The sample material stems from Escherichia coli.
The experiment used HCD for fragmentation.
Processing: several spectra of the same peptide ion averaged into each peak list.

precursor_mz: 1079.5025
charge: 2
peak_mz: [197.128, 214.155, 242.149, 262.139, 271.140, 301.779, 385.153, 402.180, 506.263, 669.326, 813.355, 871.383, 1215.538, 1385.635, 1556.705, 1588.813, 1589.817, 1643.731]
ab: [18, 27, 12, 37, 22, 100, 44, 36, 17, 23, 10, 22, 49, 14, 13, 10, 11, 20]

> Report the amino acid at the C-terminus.
The residue is lysine (K).

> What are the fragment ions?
[(262.139, "y(2)"), (506.263, "y(4)"), (669.326, "y(5)"), (871.383, "y(7)"), (1215.538, "y(10)"), (1385.635, "y(12)"), (1556.705, "y(14)"), (1643.731, "y(15)"), (242.149, "b(2)"), (402.180, "b(3)"), (385.153, "b(3)-NH3"), (813.355, "b(8)-NH3"), (214.155, "a(2)")]

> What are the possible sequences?
QLC(+57.02)LSGNGIAC(+57.02)LSDYMIDK
ID confidence: 99%
Also possible: nothing close